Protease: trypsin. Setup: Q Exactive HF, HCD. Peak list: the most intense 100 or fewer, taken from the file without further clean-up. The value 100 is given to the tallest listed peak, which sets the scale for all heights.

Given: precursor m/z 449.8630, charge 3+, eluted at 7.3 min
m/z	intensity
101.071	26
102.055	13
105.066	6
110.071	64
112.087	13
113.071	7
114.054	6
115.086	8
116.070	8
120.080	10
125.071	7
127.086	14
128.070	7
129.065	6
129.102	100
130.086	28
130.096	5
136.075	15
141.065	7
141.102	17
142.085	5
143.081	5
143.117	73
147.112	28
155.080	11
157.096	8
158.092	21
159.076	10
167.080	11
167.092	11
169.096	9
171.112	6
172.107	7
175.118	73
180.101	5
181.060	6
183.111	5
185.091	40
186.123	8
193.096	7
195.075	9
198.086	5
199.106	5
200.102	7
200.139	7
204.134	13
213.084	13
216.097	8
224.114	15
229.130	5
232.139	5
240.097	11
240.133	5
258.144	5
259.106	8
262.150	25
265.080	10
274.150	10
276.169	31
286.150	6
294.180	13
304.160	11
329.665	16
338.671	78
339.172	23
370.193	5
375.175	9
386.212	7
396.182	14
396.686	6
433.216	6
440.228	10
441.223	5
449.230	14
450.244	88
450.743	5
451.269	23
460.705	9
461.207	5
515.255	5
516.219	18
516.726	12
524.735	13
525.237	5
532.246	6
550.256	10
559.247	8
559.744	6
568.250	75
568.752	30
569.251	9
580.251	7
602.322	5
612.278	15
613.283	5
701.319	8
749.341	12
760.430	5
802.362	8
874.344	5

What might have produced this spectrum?
DPSQEDERESR
Chance of being right: 0.99

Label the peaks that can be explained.
175.118 -> y1 | 262.150 -> y2 | 274.150 -> y4 2+ | 338.671 -> y5 2+ | 396.182 -> y6 2+ | 460.705 -> y7 2+ | 524.735 -> y8 2+ | 568.250 -> y9 2+ | 213.084 -> b2 | 158.092 -> y1-NH3 | 329.665 -> y5-H2O 2+ | 516.219 -> y8-NH3 2+ | 559.247 -> y9-H2O 2+ | 195.075 -> b2-H2O | 185.091 -> a2 | 101.071 -> Q immonium | 102.055 -> E immonium | 112.087 -> R-NH3 immonium | 339.172 -> y5 2+ M+1 | 396.686 -> y6 2+ M+1 | 461.207 -> y7 2+ M+1 | 516.726 -> y8-NH3 2+ M+1 | 525.237 -> y8 2+ M+1 | 559.744 -> y9-H2O 2+ M+1 | 568.752 -> y9 2+ M+1 | 569.251 -> y9 2+ M+2

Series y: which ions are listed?
y1, y2, y4, y5, y6, y7, y8 and y9.